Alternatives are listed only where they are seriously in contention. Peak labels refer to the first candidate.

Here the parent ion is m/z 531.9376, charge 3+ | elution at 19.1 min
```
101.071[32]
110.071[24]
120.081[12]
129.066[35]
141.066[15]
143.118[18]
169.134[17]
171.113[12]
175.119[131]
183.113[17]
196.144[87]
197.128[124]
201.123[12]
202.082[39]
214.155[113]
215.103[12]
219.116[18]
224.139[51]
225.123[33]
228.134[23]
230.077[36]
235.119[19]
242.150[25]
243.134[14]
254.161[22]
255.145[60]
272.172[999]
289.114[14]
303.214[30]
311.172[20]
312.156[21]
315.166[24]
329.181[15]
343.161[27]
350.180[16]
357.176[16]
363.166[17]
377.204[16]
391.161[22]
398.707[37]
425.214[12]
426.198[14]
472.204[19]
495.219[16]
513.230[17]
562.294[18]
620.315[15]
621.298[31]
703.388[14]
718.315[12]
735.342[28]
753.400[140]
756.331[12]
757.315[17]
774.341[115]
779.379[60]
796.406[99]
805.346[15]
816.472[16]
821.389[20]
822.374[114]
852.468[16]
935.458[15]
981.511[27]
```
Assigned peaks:
175.119,y1 +R
562.294,y4 +SEK[Carbamyl]
350.180,y5(2+) +H
796.406,y6 +P
398.707,y6(2+)
129.066,b2 +GA
228.134,b3 +V
343.161,b4 +D
779.379,y6-NH3
101.071,a2
315.166,a4
110.071,imm. H
Sequences that fit:
1. GAVDGGIEVPHSEK[Carbamyl]R, probability 0.65
2. other, probability 0.35

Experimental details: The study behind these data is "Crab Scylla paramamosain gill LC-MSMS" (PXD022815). Source organism: Scylla paramamosain. Gill proteins extracted with 8 M urea and sonication, cleaned up, separated by SDS-PAGE in five fractions, in-gel trypsin digestion, fractions pooled; C18 nanoLC with 194 min gradient on Orbitrap Fusion Lumos, DDA HCD; MaxQuant LFQ. The peptides result from digestion with trypsin. Spectra from Orbitrap Fusion Lumos, fragmentation method HCD.